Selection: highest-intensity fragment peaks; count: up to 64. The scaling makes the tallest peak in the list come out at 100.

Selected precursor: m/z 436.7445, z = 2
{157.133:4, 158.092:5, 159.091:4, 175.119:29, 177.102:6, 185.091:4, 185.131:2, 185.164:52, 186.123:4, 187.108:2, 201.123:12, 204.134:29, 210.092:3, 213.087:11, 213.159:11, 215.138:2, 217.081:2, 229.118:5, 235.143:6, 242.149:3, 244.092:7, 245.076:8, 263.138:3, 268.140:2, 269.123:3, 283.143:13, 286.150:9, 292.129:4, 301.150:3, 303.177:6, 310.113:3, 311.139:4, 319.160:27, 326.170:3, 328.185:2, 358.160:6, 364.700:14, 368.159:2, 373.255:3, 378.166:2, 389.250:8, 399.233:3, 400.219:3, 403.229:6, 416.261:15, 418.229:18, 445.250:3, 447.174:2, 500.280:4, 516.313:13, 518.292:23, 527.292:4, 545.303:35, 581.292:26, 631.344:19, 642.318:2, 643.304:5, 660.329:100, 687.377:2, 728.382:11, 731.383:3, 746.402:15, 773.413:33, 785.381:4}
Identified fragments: 158.09 (y_1-NH3); 175.12 (y_1); 185.16 (a_2); 201.12 (internal LD-CO); 213.16 (b_2); 217.08 (internal DE-CO); 229.12 (internal LD); 242.15 (internal LQ); 245.08 (internal DE); 286.15 (y_2-NH3); 303.18 (y_2); 328.19 (b_3); 358.16 (internal LDE); 399.23 (y_3-NH3); 416.26 (y_3); 527.29 (y_4-H2O); 545.30 (y_4); 642.32 (y_5-H2O); 643.30 (y_5-NH3); 660.33 (y_5); 773.41 (y_6)
Interpretation: VLDELQR, probability 98%
PTMs: none
Elemental formula: C37H65N11O13
Calculated mass: 871.4763 Da
Precursor error: -2.2 ppm
Share of listed intensity explained: 51%
Backbone bonds with an ion: 6 of 6
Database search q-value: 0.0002
Observed mass: 871.474 Da
Residues the ladder does not order: none
Further peaks fit a co-eluting peptide: SGFYVDGK (2+, m/z 436.71): 204.13 (y_2); 292.13 (b_3); 319.16 (y_3); 418.23 (y_4); 581.29 (y_5); 785.38 (y_7)

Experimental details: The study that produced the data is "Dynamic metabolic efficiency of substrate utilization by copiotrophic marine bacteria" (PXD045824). The study's record names Alteromonas macleodii and Ruegeria pomeroyi DSS-3. Experimental condition: strain: DSS-3; material: cells; medium: acetate. Proteins were cut into peptides with trypsin. MS used: Orbitrap Fusion.